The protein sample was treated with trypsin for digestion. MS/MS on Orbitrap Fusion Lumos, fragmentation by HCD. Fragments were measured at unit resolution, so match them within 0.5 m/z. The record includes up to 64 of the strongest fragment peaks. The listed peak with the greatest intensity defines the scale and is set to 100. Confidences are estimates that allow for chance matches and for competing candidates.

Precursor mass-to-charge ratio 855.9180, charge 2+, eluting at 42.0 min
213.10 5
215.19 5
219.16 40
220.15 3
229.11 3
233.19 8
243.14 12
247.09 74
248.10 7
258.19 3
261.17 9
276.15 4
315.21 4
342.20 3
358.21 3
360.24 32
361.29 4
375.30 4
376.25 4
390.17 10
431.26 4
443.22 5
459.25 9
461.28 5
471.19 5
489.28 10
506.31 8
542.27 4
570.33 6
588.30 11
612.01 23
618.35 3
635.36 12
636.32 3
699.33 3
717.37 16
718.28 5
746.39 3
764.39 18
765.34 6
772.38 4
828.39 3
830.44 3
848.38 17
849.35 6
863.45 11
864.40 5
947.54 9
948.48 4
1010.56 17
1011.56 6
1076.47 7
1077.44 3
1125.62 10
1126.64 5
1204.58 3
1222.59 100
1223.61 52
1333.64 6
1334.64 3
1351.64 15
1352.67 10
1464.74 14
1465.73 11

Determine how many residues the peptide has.
14 amino acid residues.

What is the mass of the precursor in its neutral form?
1709.821 Da. Working: subtract the proton mass 1.00728 from the m/z, then multiply by 2.

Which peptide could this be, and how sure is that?
VFLEPDFVEEMVEK, probability 0.99

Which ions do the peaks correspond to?
* 276.15 = y2
* 375.30 = y3
* 506.31 = y4
* 635.36 = y5
* 764.39 = y6
* 863.45 = y7
* 1010.56 = y8
* 1125.62 = y9
* 1222.59 = y10
* 612.01 = y10 2+
* 1351.64 = y11
* 1464.74 = y12
* 247.09 = b2
* 360.24 = b3
* 489.28 = b4
* 848.38 = b7
* 947.54 = b8
* 1076.47 = b9
* 258.19 = y2-H2O
* 358.21 = y3-NH3
* 618.35 = y5-NH3
* 746.39 = y6-H2O
* 1204.58 = y10-H2O
* 1333.64 = y11-H2O
* 229.11 = b2-H2O
* 342.20 = b3-H2O
* 471.19 = b4-H2O
* 830.44 = b7-H2O
* 219.16 = a2
* 461.28 = a4
* 361.29 = b3 isotope
* 636.32 = y5 isotope
* 765.34 = y6 isotope
* 849.35 = b7 isotope
* 864.40 = y7 isotope
* 948.48 = b8 isotope
* 1011.56 = y8 isotope
* 1077.44 = b9 isotope
* 1126.64 = y9 isotope
* 1223.61 = y10 isotope
* 1352.67 = y11 isotope
* 1465.73 = y12 isotope

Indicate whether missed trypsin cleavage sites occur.
It has none.

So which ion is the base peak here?
The ion observed at m/z 1222.59 is y10. It represents the last 10 residues (PDFVEEMVEK), charge 1+.